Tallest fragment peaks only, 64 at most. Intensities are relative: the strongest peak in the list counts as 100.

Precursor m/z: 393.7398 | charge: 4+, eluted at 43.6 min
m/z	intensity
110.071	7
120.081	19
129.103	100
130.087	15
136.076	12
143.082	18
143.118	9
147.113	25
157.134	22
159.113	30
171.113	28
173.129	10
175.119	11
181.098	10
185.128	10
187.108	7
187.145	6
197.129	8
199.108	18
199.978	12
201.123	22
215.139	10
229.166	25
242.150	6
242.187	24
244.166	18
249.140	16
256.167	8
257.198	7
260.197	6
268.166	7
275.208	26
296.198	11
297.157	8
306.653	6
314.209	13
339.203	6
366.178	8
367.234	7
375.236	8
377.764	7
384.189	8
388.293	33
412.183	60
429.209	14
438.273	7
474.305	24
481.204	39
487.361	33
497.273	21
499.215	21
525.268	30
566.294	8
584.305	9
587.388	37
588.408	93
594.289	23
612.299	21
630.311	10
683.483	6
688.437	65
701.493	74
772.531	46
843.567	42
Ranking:
- EGKDISVAALTVLKK (0.99)
Protein: glycerophosphodiester phosphodiesterase (glpQ, A0AAE6IW36) | Residues: 176-190
Identified fragments: y1-H2O+ at 129.103, y5+ at 588.408, y6+ at 701.493, b4-H2O+ at 412.183, y7+ at 772.531, y8+ at 843.567, y4+ at 487.361, y3+ at 388.293, b5-H2O+ at 525.268, internal-SV-CO at 159.113, internal-VA at 171.113, y2+ at 275.208, y1+ at 147.113, internal-LK at 242.187, internal-IS at 201.123, internal-AL-CO at 157.134, b6-H2O+ at 612.299, internal-AA at 143.082, y1-NH3+ at 130.087, internal-LTV at 314.209, internal-LTV-H2O at 296.198, internal-AL at 185.128, internal-IS-CO at 173.129, b6+ at 630.311, internal-LT at 215.139, internal-VA-CO at 143.118, b3-H2O+ at 297.157, internal-LT-H2O at 197.129, internal-AAL at 256.167, y7-H2O++ at 377.764, y2-H2O+ at 257.198, internal-SV at 187.108, y6-H2O+ at 683.483, b6-H2O++ at 306.653, internal-VAA at 242.150, internal-LT-CO at 187.145

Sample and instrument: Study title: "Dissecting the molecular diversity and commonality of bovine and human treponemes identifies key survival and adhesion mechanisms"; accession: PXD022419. Sample conditions: organism: Treponema phagedenis; material: cell pellet. Digestion of the proteins employed trypsin. MS used: Q Exactive.